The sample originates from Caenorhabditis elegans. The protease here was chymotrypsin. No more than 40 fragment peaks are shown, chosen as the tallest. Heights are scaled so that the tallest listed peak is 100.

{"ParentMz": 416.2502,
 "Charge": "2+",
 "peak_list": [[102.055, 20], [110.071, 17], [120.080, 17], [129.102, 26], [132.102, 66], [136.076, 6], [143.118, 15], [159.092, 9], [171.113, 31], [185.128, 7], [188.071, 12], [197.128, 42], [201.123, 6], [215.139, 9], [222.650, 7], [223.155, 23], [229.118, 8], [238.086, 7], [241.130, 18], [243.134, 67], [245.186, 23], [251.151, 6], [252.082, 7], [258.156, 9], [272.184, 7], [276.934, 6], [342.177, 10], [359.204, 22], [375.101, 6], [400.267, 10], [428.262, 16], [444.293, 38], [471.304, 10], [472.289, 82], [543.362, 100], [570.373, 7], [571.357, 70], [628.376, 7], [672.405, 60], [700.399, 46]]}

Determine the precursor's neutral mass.
The value is 830.486 Da, the product of (m/z − 1.00728) and 2.

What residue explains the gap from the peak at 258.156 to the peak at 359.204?
A difference of 101.048 is observed; it matches threonine (T), residue mass 101.048.

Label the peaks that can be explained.
132.102 → y1
258.156 → b2
359.204 → b3
472.289 → b4
571.357 → b5
700.399 → b6
243.134 → y2-H2O
241.130 → b2-NH3
342.177 → b3-NH3
444.293 → a4
543.362 → a5
672.405 → a6
197.128 → internal TL-H2O
201.123 → internal VE-CO
215.139 → internal TL
229.118 → internal VE
102.055 → immonium E

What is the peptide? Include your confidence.
TRTLVEL (prob. 0.99)

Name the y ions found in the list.
y1.